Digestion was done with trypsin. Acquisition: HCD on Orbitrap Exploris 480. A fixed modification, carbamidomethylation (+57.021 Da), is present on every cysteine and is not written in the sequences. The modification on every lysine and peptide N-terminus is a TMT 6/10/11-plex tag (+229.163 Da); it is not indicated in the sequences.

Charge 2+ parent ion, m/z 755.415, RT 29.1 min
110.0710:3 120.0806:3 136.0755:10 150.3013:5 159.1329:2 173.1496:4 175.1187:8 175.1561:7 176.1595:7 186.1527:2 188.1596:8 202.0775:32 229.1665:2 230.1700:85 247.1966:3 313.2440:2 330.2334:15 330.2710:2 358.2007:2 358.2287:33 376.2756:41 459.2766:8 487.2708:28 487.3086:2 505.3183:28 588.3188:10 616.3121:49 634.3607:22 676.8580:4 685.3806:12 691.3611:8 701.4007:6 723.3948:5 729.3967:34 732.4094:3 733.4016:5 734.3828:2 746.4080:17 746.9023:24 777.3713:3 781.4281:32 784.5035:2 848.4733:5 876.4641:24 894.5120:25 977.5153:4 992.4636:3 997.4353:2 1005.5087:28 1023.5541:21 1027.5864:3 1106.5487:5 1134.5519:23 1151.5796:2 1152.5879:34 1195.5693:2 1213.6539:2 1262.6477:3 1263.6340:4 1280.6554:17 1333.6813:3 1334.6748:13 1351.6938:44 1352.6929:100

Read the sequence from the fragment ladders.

The precursor ion at m/z 755.415 carries charge 2+, so its neutral mass is 1508.815 Da.

From the C-terminus, the y series, with water plus one proton (19.018) as its origin:
y1 376.2756: +357.2578 = K(+229.16)
y2 505.3183: +129.0427 = E
y3 634.3607: +129.0424 = E
y4 781.4281: +147.0674 = F
y5 894.5120: +113.0839 = L/I
y6 1023.5541: +129.0421 = E
y7 1152.5879: +129.0338 = E
Last y -> MH+ (whole peptide): 357.23 = Q with the terminal +229.16

b-ion series, N-terminus onward, starting at 1.007 (a proton):
b1 358.2287: +357.2214 = Q with the terminal +229.16
b2 487.2708: +129.0421 = E
b3 616.3121: +129.0413 = E
b4 729.3967: +113.0846 = L/I
b5 876.4641: +147.0674 = F
b6 1005.5087: +129.0446 = E
b7 1134.5519: +129.0432 = E
(MH+ - H2O) less the final b ion: 357.26 = K(+229.16)

So the match is QEELFEEK, and its mass works out to 1508.813 Da. The ladders do not distinguish L from I.

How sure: secure
Peaks accounted for: 120.0806 imm(F) | 230.1700 tag ion | 330.2334 a1 | 358.2287 b1 | 376.2756 y1 | 459.2766 a2 | 487.2708 b2 | 487.3086 y2-H2O | 505.3183 y2 | 588.3188 a3 | 616.3121 b3 | 634.3607 y3 | 701.4007 a4 | 729.3967 b4 | 746.4080 precursor-H2O++ | 746.9023 precursor-NH3++ | 781.4281 y4 | 848.4733 a5 | 876.4641 b5 | 894.5120 y5 | 977.5153 a6 | 1005.5087 b6 | 1023.5541 y6 | 1106.5487 a7 | 1134.5519 b7 | 1152.5879 y7